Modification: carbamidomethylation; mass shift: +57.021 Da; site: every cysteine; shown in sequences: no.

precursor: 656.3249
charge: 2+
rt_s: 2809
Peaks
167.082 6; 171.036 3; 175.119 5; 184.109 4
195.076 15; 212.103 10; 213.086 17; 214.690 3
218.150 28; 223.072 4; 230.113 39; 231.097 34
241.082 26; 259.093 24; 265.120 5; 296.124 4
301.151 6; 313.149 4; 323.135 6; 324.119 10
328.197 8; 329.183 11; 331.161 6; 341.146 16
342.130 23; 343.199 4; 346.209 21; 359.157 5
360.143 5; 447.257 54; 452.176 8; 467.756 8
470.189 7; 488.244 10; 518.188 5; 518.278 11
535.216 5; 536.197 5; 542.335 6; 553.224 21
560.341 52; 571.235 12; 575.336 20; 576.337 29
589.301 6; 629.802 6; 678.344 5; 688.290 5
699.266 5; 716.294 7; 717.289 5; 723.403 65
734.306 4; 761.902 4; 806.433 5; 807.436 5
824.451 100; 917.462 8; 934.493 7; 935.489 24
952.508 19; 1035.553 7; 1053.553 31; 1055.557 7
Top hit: EETQTYLTQAK
P(correct): 0.99
PTMs: none
Monoisotopic mass: 1310.6354 Da
Matched intensity: 74%
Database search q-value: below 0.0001
From protein: ATP synthase subunit b (atpF, O67525)
Protein positions: 56-66
Neutral mass: 1310.635 Da
Residues whose order the peaks leave open: A10-K11
Peak assignments: internal-TQ-H2O = 212.103, y2 = 218.150, internal-TQ = 230.113, a2 = 231.097, b2-H2O = 241.082, b2 = 259.093, internal-TY = 265.120, internal-TQA = 301.151, internal-TQT-H2O = 313.149, y3-H2O = 328.197, y3-NH3 = 329.183, internal-TQT = 331.161, internal-ETQ-H2O = 341.146, b3-H2O = 342.130, internal-LTQ = 343.199, y3 = 346.209, internal-ETQ = 359.157, b3 = 360.143, y4 = 447.257, y8-H2O(2+) = 467.756, b4-H2O = 470.189, y9-H2O(2+) = 518.278, y5-H2O = 542.335, y5 = 560.341, b5-H2O = 571.235, y6 = 723.403, b6-H2O = 734.306, y7 = 824.451, y8-H2O = 934.493, y8-NH3 = 935.489, y8 = 952.508, y9-H2O = 1035.553, y9 = 1053.553

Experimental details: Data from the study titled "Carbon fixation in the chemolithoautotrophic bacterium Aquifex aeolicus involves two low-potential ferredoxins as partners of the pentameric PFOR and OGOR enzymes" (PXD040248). Sample: Aquifex aeolicus. The sample: strain: VF5; material: cells; medium: SME mineral medium with thiosulfate under H2/CO2; time: late exponential phase; extract: total protein extract (5% SDS), S-Trap digestion. The protein sample was treated with trypsin for digestion. The instrument was Q Exactive, and the fragmentation method was HCD.